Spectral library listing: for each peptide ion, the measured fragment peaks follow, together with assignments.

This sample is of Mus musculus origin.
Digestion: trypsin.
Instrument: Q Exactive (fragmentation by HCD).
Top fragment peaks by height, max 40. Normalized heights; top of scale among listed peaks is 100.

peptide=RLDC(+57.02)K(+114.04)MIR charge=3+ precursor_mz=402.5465
  84.081 = 94%
  86.097 = 30% [immonium L/I]
  87.056 = 32%
  104.053 = 8% [immonium M]
  112.087 = 7% [immonium R-NH3]
  115.050 = 22%
  115.087 = 4%
  120.081 = 10%
  129.102 = 18%
  133.043 = 9% [immonium C(cam)]
  136.075 = 6%
  141.102 = 42%
  175.119 = 49% [y1]
  216.044 = 7%
  240.024 = 7%
  288.203 = 53% [y2]
  301.016 = 11%
  302.683 = 10%
  320.181 = 4%
  354.187 = 18%
  356.683 = 4%
  364.532 = 27%
  374.185 = 12%
  377.534 = 8%
  382.699 = 21%
  383.539 = 38%
  384.207 = 8%
  385.220 = 62% [b3]
  393.208 = 21%
  419.243 = 100% [y3]
  421.719 = 11%
  471.267 = 7%
  537.779 = 9%
  545.251 = 15% [b4]
  546.296 = 61%
  547.289 = 6%
  562.276 = 51%
  574.805 = 18%
  604.360 = 4%
  661.380 = 7% [y4]
Reliability: 99%

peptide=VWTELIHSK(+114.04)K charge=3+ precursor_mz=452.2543
  99.092 = 11%
  110.071 = 29% [immonium H]
  115.050 = 11%
  120.081 = 36%
  127.087 = 100%
  129.102 = 30% [y1-H2O]
  130.065 = 38%
  130.086 = 13% [y1-NH3]
  132.081 = 23%
  136.076 = 28%
  141.102 = 10%
  147.113 = 13% [y1]
  159.091 = 69% [immonium W]
  170.060 = 11%
  173.128 = 14%
  175.119 = 11%
  187.086 = 33%
  203.102 = 31% [TE-CO internal]
  231.097 = 61% [TE internal]
  258.160 = 47% [a2]
  286.154 = 24% [b2]
  307.174 = 16% [y4 2+]
  344.182 = 37% [TEL internal]
  389.249 = 13% [y2]
  420.258 = 16% [y6 2+]
  475.773 = 14% [y7-H2O 2+]
  476.280 = 43% [y3]
  484.781 = 17% [y7 2+]
  526.297 = 14% [y8-H2O 2+]
  535.303 = 91% [y8 2+]
  554.812 = 9%
  595.328 = 12% [y4-H2O]
  610.824 = 10%
  613.341 = 74% [y4]
  619.830 = 23% [y9-NH3 2+]
  628.344 = 26% [y9 2+]
  726.426 = 30% [y5]
  839.504 = 23% [y6]
  968.551 = 14% [y7]
  1069.589 = 13% [y8]
Reliability: 99%